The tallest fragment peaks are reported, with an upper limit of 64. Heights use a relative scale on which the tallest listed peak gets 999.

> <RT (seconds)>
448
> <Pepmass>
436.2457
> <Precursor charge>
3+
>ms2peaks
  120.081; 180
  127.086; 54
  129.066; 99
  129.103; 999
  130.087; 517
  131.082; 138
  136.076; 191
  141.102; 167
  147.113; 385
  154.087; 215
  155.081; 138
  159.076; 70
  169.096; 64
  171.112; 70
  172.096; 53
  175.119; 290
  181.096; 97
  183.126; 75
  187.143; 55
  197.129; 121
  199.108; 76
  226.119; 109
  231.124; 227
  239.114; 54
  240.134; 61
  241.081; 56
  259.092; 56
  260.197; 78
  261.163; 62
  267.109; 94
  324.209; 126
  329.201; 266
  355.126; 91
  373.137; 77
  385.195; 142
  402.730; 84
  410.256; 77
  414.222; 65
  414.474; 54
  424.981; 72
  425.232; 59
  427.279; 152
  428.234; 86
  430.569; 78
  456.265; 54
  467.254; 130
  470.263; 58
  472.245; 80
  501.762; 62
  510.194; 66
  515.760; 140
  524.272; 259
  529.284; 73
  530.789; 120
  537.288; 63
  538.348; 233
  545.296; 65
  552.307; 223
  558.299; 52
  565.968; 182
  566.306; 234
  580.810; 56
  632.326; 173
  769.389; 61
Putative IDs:
1. (+26)-RLNKHEENLK (80%)
2. none of these (20%)
Explained peaks:
* 129.103 = y(1)-H2O
* 130.087 = y(1)-NH3
* 147.113 = y(1)
* 183.126 = b(1)
* 260.197 = y(2)
* 261.163 = b(4)-NH3^2
* 329.201 = b(5)-H2O^2
* 355.126 = internal-EEN-H2O
* 373.137 = internal-EEN
* 385.195 = y(6)^2
* 402.730 = b(6)^2
* 410.256 = b(3)
* 430.569 = precursor-NH3^3
* 467.254 = b(7)^2
* 510.194 = internal-HEEN
* 515.760 = b(8)-NH3^2
* 524.272 = b(8)^2
* 538.348 = b(4)
* 580.810 = b(9)^2
* 632.326 = y(5)
* 769.389 = y(6)

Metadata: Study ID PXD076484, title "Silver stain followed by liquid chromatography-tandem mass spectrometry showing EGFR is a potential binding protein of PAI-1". The sample analysed here came from Homo sapiens. Experimental condition: strain: Panc-1; material: pancreatic ductal adenocarcinoma cells; treatment: pull-down with bait Flag-PAI-1; extract: anti-Flag immunoprecipitate. The proteins underwent trypsin digestion. MS/MS on Q Exactive Plus, fragmentation by HCD.